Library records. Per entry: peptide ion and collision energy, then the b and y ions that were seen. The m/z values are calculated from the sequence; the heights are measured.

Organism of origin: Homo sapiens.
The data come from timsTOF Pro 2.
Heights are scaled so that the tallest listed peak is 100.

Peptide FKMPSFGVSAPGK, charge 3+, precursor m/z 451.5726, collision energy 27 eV
276.171|78 <b2>
301.187|100 <y3>
372.224|29 <y4>
407.211|46 <b3>
459.256|66 <y5>
473.753|38 <y10^2+>
504.264|14 <b4>
558.325|23 <y6>
575.292|11 <b11^2+>
615.346|56 <y7>
738.364|11 <b6>

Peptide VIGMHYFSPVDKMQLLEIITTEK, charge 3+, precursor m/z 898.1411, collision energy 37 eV
270.181|24 <b3>
401.222|34 <b4>
468.226|34 <b8^2+>
478.251|26 <y4>
538.281|31 <b5>
591.335|42 <y5>
594.348|27 <y10^2+>
659.868|14 <y11^2+>
687.847|25 <b12^2+>
701.344|36 <b6>
704.419|24 <y6>
723.915|11 <y12^2+>
753.368|59 <b13^2+>
781.429|26 <y13^2+>
817.397|100 <b14^2+>
833.461|77 <y7>
848.412|12 <b7>
873.939|13 <b15^2+>
879.490|52 <y15^2+>
923.006|28 <y16^2+>
930.481|13 <b16^2+>
935.444|22 <b8>
946.546|11 <y8>
995.002|25 <b17^2+>
996.540|68 <y17^2+>
1051.544|60 <b18^2+>
1059.630|61 <y9>
1078.071|61 <y18^2+>
1108.086|12 <b19^2+>
1131.566|59 <b10>
1146.601|28 <y19^2+>
1187.688|39 <y10>
1209.134|11 <b21^2+>
1240.632|27 <y21^2+>
1246.593|14 <b11>
1318.729|43 <y11>
1374.688|11 <b12>
1505.728|14 <b13>

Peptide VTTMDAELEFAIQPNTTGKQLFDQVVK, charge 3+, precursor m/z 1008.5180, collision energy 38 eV
302.171|21 <b3>
433.212|27 <b4>
473.308|25 <y4>
548.238|94 <b5>
619.276|60 <b6>
682.383|90 <y12^2+>
735.404|48 <y6>
748.318|88 <b7>
787.930|48 <y14^2+>
851.960|56 <y15^2+>
861.402|44 <b8>
908.502|21 <y16^2+>
944.020|77 <y17^2+>
990.445|23 <b9>
1017.555|100 <y18^2+>
1082.076|92 <y19^2+>
1137.513|48 <b10>
1138.618|23 <y20^2+>
1145.075|21 <b21^2+>
1203.139|44 <y21^2+>
1208.550|42 <b11>
1238.658|71 <y22^2+>
1276.123|83 <b23^2+>
1296.171|23 <y23^2+>
1340.152|73 <b24^2+>
1361.691|60 <y24^2+>
1363.758|21 <y12>
1412.215|77 <y25^2+>
1449.693|21 <b13>
1462.739|44 <y26^2+>
1574.854|48 <y14>

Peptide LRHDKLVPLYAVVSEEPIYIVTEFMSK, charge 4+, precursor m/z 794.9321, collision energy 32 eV
234.145|79 <y2>
365.185|34 <y3>
431.767|81 <b7^2+>
477.752|63 <y8^2+>
512.254|68 <y4>
522.278|31 <b4>
536.835|22 <b9^2+>
559.284|52 <y9^2+>
618.367|60 <b10^2+>
641.296|68 <y5>
650.373|61 <b5>
653.885|37 <b11^2+>
664.352|100 <y11^2+>
703.419|98 <b12^2+>
742.344|86 <y6>
752.954|61 <b13^2+>
763.457|10 <b6>
796.470|51 <b14^2+>
841.412|46 <y7>
860.991|61 <b15^2+>
862.526|24 <b7>
925.512|52 <b16^2+>
954.496|55 <y8>
1030.581|67 <b18^2+>
1112.112|50 <b19^2+>
1117.560|35 <y9>
1168.654|71 <b20^2+>
1230.644|11 <y10>
1327.697|10 <y11>

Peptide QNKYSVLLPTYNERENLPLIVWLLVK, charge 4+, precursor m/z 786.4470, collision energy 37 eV
246.181|25 <y2>
359.265|14 <y3>
371.204|70 <b3>
417.229|66 <b7^2+>
472.349|48 <y4>
540.863|79 <y9^2+>
597.405|62 <y10^2+>
658.429|76 <y5>
720.367|35 <b6>
757.497|15 <y6>
833.452|26 <b7>
870.581|55 <y7>
918.541|74 <y15^2+>
1000.072|32 <y16^2+>
1032.031|54 <b17^2+>
1080.718|70 <y9>
1099.123|100 <y18^2+>
1155.665|14 <y19^2+>

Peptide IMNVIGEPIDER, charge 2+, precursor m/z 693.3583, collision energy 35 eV
245.132|4 <b2>
304.162|42 <y2>
359.175|67 <b3>
419.188|12 <y3>
458.243|57 <b4>
532.273|7 <y4>
571.327|20 <b5>
628.349|9 <b6>
629.325|56 <y5>
757.391|3 <b7>
758.368|18 <y6>
815.389|100 <y7>
928.473|64 <y8>
1027.542|15 <y9>
1141.585|19 <y10>
1272.625|6 <y11>

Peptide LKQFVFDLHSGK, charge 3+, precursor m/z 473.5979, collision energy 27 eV
271.158|57 <y5^2+>
291.166|28 <y3>
370.245|94 <b3>
428.225|84 <y4>
439.742|28 <b7^2+>
451.740|37 <y8^2+>
517.313|47 <b4>
541.309|13 <y5>
656.336|35 <y6>
803.405|100 <y7>
878.477|43 <b7>
1049.542|59 <y9>

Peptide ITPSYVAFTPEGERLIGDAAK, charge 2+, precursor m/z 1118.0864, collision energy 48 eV
289.187|100 <y3>
461.235|42 <y5>
562.287|39 <b5>
574.320|42 <y6>
661.356|16 <b6>
687.404|17 <y7>
732.393|34 <b7>
879.461|39 <b8>
1029.569|38 <y10>
1255.664|16 <y12>
1356.712|64 <y13>
1503.780|45 <y14>
1574.817|16 <y15>

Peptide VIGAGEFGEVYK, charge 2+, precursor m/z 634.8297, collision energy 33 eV
270.181|11 <b3>
310.176|13 <y2>
409.245|47 <y3>
595.309|26 <y5>
742.377|49 <y6>
871.420|26 <y7>
928.441|57 <y8>
999.478|11 <y9>
1056.500|100 <y10>
1169.584|10 <y11>

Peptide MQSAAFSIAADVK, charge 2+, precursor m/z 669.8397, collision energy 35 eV
503.282|36 <y5>
616.366|17 <y6>
636.281|100 <b6>
703.398|21 <y7>
907.434|40 <b9>
921.504|33 <y9>
1079.573|53 <y11>

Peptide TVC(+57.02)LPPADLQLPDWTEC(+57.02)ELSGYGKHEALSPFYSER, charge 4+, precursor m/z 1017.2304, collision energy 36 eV
201.123|28 <b2>
361.154|100 <b3>
474.238|61 <b4>
571.291|15 <b5>
599.791|68 <y10^2+>
701.325|35 <y5>
798.378|63 <y6>
885.410|31 <y7>
1095.550|31 <b10>
1180.037|34 <y20^2+>
1198.574|86 <y10>
1208.634|41 <b11>
1335.633|15 <y11>
1381.114|35 <y23^2+>
1429.640|45 <y24^2+>

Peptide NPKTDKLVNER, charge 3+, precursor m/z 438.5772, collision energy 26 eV
259.140|26 <y4^2+>
340.198|48 <b3>
379.730|47 <y6^2+>
418.204|57 <y3>
441.246|26 <b4>
487.767|50 <y8^2+>
517.273|100 <y4>
551.814|86 <y9^2+>
556.273|23 <b5>
600.341|67 <y10^2+>
630.357|72 <y5>
758.452|11 <y6>
797.452|12 <b7>
873.479|21 <y7>
974.527|10 <y8>

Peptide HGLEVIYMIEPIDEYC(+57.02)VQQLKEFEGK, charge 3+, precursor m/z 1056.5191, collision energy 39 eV
437.214|35 <b4>
472.239|17 <b8^2+>
536.283|58 <b5>
553.796|54 <y9^2+>
649.367|32 <b6>
737.383|46 <y6>
755.884|74 <b13^2+>
812.430|51 <b7>
820.405|65 <b14^2+>
886.912|32 <y14^2+>
943.454|14 <y15^2+>
943.471|15 <b8>
978.525|18 <y8>
991.980|14 <y16^2+>
1056.501|90 <y17^2+>
1056.555|57 <b9>
1178.564|100 <y19^2+>
1216.087|68 <b20^2+>
1260.095|17 <y20^2+>
1316.637|65 <y21^2+>
1418.190|17 <b23^2+>
1430.693|47 <y23^2+>
1487.235|15 <y24^2+>
1515.746|35 <y25^2+>